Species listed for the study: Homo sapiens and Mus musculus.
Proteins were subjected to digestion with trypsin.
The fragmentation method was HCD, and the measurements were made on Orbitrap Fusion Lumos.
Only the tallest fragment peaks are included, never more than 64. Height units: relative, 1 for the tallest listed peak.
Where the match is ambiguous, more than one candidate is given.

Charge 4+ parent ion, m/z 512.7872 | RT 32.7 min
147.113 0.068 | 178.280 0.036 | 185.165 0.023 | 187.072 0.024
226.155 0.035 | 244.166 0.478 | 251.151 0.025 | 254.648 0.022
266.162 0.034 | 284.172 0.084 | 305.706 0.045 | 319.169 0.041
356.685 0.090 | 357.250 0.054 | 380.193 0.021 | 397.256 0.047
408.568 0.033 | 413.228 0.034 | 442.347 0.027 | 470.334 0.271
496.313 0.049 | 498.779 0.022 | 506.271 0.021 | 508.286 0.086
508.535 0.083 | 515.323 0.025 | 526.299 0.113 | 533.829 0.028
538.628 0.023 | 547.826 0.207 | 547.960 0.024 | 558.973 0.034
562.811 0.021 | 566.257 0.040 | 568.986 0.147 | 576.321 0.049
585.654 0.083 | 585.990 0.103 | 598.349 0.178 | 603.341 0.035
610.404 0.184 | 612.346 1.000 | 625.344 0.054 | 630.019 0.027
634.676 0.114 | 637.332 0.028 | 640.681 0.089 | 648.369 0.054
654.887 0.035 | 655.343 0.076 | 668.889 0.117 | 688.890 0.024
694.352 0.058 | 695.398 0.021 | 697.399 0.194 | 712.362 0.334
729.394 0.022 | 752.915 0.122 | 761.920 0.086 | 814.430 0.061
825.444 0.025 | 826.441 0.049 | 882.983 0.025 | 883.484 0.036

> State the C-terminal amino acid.
Lysine (K).

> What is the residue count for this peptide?
Its length is 17 residues.

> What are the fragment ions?
147.11 → y1
284.17 → y2
397.26 → y3
526.30 → y4
655.34 → y5
712.36 → y6
356.69 → y6^2+
825.44 → y7
413.23 → y7^2+
547.83 → b9^2+
612.35 → b10^2+
408.57 → b10^3+
668.89 → b11^2+
697.40 → b12^2+
761.92 → b13^2+
508.29 → b13^3+
826.44 → b14^2+
882.98 → b15^2+
634.68 → b16^3+
266.16 → y2-H2O
254.65 → y4-H2O^2+
637.33 → y5-H2O
319.17 → y5-H2O^2+
694.35 → y6-H2O
603.34 → b10-H2O^2+
688.89 → b12-NH3^2+
752.92 → b13-H2O^2+
185.17 → a2
508.54 → parent-NH3^4+
187.07 → internal GE
251.15 → internal LH
380.19 → internal ELH
883.48 → b15^2+ isotope

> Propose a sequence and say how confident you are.
- VLQQRRALEELGEELHK (confidence 99%)

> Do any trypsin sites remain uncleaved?
2, on the C-terminal side of R5 and R6.

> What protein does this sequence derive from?
Kinesin-like protein KIF7 (KIF7, Q2M1P5, Homo sapiens), residues 922 to 938.